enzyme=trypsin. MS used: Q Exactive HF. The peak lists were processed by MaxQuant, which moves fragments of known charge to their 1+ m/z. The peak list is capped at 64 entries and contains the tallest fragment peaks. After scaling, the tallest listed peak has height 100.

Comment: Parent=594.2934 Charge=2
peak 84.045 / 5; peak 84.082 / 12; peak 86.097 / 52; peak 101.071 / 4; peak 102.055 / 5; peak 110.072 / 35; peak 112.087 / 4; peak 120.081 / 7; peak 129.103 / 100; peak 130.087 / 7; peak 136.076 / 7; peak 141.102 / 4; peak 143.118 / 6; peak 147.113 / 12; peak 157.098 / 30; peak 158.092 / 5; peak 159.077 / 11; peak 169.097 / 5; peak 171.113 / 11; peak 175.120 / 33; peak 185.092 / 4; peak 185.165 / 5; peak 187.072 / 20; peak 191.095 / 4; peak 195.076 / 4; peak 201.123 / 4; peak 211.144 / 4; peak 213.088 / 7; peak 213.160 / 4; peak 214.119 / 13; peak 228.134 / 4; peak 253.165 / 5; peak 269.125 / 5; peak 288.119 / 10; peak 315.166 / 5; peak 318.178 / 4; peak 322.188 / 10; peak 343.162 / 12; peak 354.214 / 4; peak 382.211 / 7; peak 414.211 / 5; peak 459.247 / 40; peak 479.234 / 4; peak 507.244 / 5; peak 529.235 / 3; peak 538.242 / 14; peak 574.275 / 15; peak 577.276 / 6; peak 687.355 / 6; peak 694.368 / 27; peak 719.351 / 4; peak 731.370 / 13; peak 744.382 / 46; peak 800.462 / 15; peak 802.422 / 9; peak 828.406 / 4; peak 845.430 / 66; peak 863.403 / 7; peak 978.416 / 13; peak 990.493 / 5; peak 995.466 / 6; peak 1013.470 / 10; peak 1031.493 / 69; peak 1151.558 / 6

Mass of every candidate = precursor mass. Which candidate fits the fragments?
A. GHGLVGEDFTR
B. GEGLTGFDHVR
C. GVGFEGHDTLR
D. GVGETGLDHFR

Option D. Matched b and y ions stand at 3 for A, 4 for B, 7 for C and 13 for D.

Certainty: very high, 99%
Ion assignments:
| m/z | ion |
|---|---|
| 84.045 | imm(E-H2O) |
| 86.097 | imm(L/I) |
| 102.055 | imm(E) |
| 110.072 | imm(H) |
| 112.087 | imm(R-NH3) |
| 120.081 | imm(F) |
| 129.103 | a2+ |
| 143.118 | internal GL-CO |
| 157.098 | b2+ |
| 158.092 | y1-NH3+ |
| 159.077 | internal TG |
| 171.113 | internal GL |
| 175.120 | y1+ |
| 187.072 | internal GE |
| 214.119 | b3+ |
| 288.119 | internal GET |
| 315.166 | a4+ |
| 322.188 | y2+ |
| 343.162 | b4+ |
| 414.211 | y7-H2O++ |
| 459.247 | y3+ |
| 507.244 | b10++ |
| 574.275 | y4+ |
| 687.355 | y5+ |
| 744.382 | y6+ |
| 828.406 | y7-NH3+ |
| 845.430 | y7+ |
| 995.466 | b10-H2O+ |
| 1013.470 | b10+ |
| 1031.493 | y9+ |